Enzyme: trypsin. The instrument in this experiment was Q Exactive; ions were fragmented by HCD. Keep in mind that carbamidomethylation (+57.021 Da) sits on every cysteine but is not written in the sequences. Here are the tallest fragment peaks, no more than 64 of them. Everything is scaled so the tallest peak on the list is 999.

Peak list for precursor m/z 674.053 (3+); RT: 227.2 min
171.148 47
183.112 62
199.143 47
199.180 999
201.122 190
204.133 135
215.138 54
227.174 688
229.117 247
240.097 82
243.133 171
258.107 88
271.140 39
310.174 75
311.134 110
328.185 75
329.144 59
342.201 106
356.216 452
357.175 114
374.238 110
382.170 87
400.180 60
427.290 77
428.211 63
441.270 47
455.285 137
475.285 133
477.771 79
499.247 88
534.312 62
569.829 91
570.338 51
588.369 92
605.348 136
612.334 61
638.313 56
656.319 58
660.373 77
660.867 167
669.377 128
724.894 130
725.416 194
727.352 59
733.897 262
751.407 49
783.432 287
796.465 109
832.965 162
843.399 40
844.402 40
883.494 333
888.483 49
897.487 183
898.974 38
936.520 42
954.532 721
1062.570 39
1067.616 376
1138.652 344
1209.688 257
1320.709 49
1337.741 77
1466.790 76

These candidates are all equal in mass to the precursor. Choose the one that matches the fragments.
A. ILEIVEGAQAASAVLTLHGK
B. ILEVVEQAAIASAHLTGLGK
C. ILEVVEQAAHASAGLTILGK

B: ILEVVEQAAIASAHLTGLGK. Matched b and y fragment ions: 7 for A, 24 for B and 17 for C.

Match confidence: confident
Peak annotations:
| m/z | ion |
|---|---|
| 171.148 | VV-CO internal |
| 199.143 | VV internal |
| 199.180 | a2 |
| 201.122 | EV-CO internal |
| 204.133 | y2 |
| 215.138 | LT internal |
| 227.174 | b2 |
| 229.117 | EV internal |
| 240.097 | EQ-H2O internal |
| 243.133 | LE internal |
| 258.107 | EQ internal |
| 271.140 | QAA internal |
| 310.174 | EVV-H2O internal |
| 311.134 | EQA-H2O internal |
| 328.185 | EVV internal |
| 329.144 | EQA internal |
| 342.201 | LEV internal |
| 356.216 | b3 |
| 357.175 | VEQ internal |
| 374.238 | y4 |
| 400.180 | EQAA internal |
| 427.290 | a4 |
| 428.211 | VEQA internal |
| 441.270 | LEVV internal |
| 455.285 | b4 |
| 475.285 | y5 |
| 477.771 | y10++ |
| 534.312 | y11++ |
| 569.829 | y12++ |
| 588.369 | y6 |
| 605.348 | y13++ |
| 660.373 | y14-H2O++ |
| 660.867 | y14-NH3++ |
| 669.377 | y14++ |
| 724.894 | y15-H2O++ |
| 733.897 | y15++ |
| 783.432 | y16++ |
| 796.465 | y8 |
| 832.965 | y17++ |
| 883.494 | y9 |
| 888.483 | y18-H2O++ |
| 897.487 | y18++ |
| 954.532 | y10 |
| 1067.616 | y11 |
| 1138.652 | y12 |
| 1209.688 | y13 |
| 1320.709 | y14-NH3 |
| 1337.741 | y14 |
| 1466.790 | y15 |